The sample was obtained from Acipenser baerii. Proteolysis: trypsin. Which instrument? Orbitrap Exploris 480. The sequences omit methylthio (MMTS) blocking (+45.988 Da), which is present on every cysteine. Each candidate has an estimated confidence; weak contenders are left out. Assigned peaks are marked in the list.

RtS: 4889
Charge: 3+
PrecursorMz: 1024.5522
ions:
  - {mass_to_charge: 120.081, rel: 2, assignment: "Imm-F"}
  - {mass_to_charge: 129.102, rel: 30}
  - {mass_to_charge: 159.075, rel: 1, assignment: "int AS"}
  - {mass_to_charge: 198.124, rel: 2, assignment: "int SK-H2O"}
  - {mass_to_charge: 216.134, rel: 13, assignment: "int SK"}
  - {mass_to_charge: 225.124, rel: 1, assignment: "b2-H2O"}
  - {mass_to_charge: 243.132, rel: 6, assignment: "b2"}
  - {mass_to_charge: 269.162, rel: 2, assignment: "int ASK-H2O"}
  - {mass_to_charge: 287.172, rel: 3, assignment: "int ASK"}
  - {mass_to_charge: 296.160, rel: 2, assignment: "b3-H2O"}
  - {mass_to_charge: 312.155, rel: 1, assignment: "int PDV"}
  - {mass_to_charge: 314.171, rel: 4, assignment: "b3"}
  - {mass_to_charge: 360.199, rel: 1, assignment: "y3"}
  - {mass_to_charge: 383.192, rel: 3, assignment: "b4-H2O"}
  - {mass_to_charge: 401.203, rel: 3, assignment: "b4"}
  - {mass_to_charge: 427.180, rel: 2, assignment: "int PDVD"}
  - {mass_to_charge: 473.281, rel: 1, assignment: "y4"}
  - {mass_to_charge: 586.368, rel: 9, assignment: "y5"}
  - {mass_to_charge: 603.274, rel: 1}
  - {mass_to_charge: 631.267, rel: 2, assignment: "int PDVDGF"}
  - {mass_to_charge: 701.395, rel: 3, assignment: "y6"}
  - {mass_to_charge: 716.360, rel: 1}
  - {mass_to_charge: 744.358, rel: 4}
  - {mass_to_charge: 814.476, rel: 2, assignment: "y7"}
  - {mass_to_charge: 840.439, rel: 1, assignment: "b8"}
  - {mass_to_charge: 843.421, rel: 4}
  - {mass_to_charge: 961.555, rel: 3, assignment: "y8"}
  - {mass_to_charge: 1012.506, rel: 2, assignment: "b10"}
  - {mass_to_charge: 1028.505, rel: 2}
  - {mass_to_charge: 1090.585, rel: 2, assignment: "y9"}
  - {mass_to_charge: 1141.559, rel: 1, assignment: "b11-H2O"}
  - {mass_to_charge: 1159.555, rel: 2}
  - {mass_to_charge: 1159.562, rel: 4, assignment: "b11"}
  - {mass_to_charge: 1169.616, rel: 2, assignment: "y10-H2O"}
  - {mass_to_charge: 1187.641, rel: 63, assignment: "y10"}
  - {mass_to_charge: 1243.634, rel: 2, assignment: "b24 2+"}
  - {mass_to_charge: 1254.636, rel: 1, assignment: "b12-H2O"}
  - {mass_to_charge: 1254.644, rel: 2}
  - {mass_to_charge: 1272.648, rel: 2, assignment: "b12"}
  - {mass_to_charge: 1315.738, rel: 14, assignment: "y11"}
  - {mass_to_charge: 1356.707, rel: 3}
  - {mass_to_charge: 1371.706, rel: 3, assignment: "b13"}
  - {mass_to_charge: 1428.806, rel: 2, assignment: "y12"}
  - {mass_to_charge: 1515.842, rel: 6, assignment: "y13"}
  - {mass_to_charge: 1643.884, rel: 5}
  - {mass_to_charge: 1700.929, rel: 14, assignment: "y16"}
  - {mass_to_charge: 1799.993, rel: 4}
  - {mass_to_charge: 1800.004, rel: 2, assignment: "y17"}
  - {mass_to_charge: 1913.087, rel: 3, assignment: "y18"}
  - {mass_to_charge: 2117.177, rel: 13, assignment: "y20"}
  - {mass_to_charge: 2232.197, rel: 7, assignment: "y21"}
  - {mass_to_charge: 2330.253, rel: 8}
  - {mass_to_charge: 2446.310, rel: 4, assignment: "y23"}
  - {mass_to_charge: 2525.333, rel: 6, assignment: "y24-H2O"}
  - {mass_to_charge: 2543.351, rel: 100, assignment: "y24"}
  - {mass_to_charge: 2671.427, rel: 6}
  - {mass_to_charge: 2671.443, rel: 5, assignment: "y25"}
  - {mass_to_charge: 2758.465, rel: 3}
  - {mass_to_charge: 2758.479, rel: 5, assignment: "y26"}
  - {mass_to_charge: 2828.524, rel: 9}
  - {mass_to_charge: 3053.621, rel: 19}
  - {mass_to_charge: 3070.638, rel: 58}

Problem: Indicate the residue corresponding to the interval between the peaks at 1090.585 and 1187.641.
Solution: The observed gap, 97.056, agrees with the residue mass of proline (P), 97.053.

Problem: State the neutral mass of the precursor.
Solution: Subtract 1.00728 from the m/z and multiply the result by 3: 3070.635 Da.

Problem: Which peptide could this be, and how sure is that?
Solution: ELASKPDVDGFLVGGASLKPEFIDIINAR
ID confidence: very strong

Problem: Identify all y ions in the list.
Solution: y3, y4, y5, y6, y7, y8, y9, y10, y11, y12, y13, y16, y17, y18, y20, y21, y23, y24, y25 and y26.

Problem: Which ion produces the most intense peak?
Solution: m/z 2543.351 represents y24, namely the last 24 residues (PDVDGFLVGGASLKPEFIDIINAR), charge 1+.

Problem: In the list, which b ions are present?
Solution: b2, b3, b4, b8, b10, b11, b12, b13 and b24.